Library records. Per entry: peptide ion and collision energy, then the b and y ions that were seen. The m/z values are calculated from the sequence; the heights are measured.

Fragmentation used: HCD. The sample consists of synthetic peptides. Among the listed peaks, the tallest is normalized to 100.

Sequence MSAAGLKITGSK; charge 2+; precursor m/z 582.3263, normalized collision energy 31
147.1128/14(y1)  219.0798/29(b2)  234.1448/7(y2)  290.1169/34(b3)  291.1663/12(y3)  317.2001/1(y6++)
361.1540/9(b4)  373.7422/1(y7++)  392.2140/21(y4)  402.2529/11(y8++)  418.1755/3(b5)  437.7715/35(y9++)
473.2900/71(y10++)  505.2980/21(y5)  509.2735/1(b11++)  516.8060/100(y11++)  531.2595/5(b6)  633.3930/29(y6)
659.3545/2(b7)  746.4771/12(y7)  772.4386/6(b8)  803.4985/64(y8)  873.4863/3(b9)  874.5356/41(y9)
930.5077/2(b10)  945.5728/36(y10)  1017.5397/3(b11)  1032.6047/33(y11)

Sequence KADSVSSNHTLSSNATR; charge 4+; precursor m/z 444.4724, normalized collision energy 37
175.1190/100(y1)  200.1394/9(b2)  276.1666/85(y2)  315.1663/20(b3)  347.2037/79(y3)  402.1983/59(b4)
461.2467/47(y4)  463.7200/23(b9++)  501.2667/24(b5)  514.2438/26(b10++)  548.2787/33(y5)  635.3107/22(y6)
748.3948/20(y7)  789.3737/27(b8)  849.4424/27(y8)

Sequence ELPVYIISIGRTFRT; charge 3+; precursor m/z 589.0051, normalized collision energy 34
120.0655/3(y1)  243.1339/4(b2)  340.1867/1(b3)  369.2063/1(y6++)  423.2350/1(y3)  425.7483/1(y7++)
469.2643/4(y8++)  524.2827/1(y4)  525.8063/15(y9++)  582.3484/23(y10++)  663.8801/100(y11++)  713.4142/34(y12++)
761.9407/61(y13++)  818.4827/1(y14++)  937.5214/1(y8)  1050.6055/1(y9)

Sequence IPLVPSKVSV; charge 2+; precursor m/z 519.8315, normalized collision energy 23
118.0863/1(y1)  205.1183/7(y2)  211.1441/22(b2)  304.1867/1(y3)  308.6869/3(y6++)  324.2282/15(b3)
358.2211/1(y7++)  414.7631/1(y8++)  417.7760/2(b8++)  423.2966/33(b4)  432.2816/1(y4)  461.2920/4(b9++)
463.2895/100(y9++)  519.3137/2(y5)  607.3813/1(b6)  616.3665/85(y6)  715.4349/17(y7)  735.4763/2(b7)
828.5189/18(y8)  834.5447/6(b8)  921.5768/1(b9)  925.5717/6(y9)

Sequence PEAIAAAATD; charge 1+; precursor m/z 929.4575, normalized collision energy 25
227.1026/11(b2)  235.0925/2(y2)  298.1397/48(b3)  306.1296/1(y3)  377.1667/2(y4)  411.2238/47(b4)
448.2038/3(y5)  482.2609/54(b5)  519.2409/13(y6)  553.2980/77(b6)  624.3351/100(b7)  632.3250/7(y7)
695.3723/85(b8)  703.3621/3(y8)  796.4199/34(b9)

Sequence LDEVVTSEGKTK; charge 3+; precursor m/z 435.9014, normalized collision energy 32
147.1128/23(y1)  229.1183/58(b2)  248.1605/17(y2)  325.1794/3(y6++)  358.1609/27(b3)  375.7032/13(y7++)
376.2554/6(y3)  425.2375/7(y8++)  433.2769/43(y4)  457.2293/14(b4)  474.7717/9(y9++)  539.2930/3(y10++)
556.2977/3(b5)  562.3195/27(y5)  596.8064/10(y11++)  649.3515/63(y6)  750.3992/100(y7)  849.4677/70(y8)
948.5360/16(y9)